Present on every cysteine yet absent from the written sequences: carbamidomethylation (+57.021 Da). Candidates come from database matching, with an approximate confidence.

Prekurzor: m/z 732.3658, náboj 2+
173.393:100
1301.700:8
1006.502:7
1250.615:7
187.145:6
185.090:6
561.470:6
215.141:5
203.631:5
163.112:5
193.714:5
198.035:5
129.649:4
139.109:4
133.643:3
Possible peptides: {"TLDQLM(+15.99)FAFYAK": "60%"}
Fragment annotation:
- y(8), 1006.502
- b(2) +TL, 215.141
- a(2), 187.145

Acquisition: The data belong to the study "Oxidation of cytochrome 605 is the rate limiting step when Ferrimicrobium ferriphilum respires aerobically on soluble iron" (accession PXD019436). Sample source (organism): Ferrimicrobium acidiphilum DSM 19497. Sample conditions: run type: fraction series; strain: DSM 19497; material: cells; fraction: basic reverse phase fraction 02. Protease used: trypsin. MS2 spectra: HCD, acquired on Orbitrap Fusion.